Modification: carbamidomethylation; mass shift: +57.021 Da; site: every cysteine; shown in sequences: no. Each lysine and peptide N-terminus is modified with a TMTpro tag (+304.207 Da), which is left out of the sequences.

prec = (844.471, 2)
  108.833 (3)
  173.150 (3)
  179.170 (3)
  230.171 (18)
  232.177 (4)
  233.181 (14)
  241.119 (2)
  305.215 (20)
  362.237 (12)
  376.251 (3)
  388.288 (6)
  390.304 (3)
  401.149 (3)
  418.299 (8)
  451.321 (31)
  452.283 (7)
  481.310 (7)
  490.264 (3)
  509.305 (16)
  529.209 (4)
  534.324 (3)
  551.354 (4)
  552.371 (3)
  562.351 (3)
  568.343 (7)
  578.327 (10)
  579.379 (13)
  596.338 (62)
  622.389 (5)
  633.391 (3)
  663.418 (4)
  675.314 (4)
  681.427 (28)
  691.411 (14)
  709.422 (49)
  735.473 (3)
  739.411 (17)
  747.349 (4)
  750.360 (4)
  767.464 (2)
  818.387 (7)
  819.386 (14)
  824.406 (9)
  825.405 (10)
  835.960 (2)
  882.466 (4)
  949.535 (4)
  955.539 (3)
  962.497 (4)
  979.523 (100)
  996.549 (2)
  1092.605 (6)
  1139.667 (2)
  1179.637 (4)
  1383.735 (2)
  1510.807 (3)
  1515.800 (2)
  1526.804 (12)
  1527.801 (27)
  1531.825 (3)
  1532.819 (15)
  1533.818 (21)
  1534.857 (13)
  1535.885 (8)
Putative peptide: GFSIPE(me)CQK (prob. 90%)
Intensity explained: 61%
Bond coverage: 8 of 8
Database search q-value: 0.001
Organism: Homo sapiens
Residues the ladder does not order: none
Fragment annotation: 241.119 = internal-PE(me) | 305.215 = intact tag | 362.237 = b1 | 401.149 = internal-PE(me)C | 451.321 = y1 | 481.310 = a2 | 490.264 = y5(2+) | 509.305 = b2 | 529.209 = internal-PE(me)CQ | 562.351 = y2-17 | 568.343 = a3 | 578.327 = b3-18 | 579.379 = y2 | 596.338 = b3 | 681.427 = a4 | 691.411 = b4-18 | 709.422 = b4 | 739.411 = y3 | 835.960 = precursor-17(2+) | 882.466 = y4 | 949.535 = b6 | 962.497 = y5-17 | 979.523 = y5 | 1092.605 = y6 | 1179.637 = y7

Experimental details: Organism(s): Homo sapiens. Sample conditions: material: cells; health: childhood B cell precursor acute lymphoblastic leukemia; extract: soluble protein after heat treatment; fraction: 56. The peptides result from digestion with trypsin. Instrument = Q Exactive HF; fragmentation = HCD.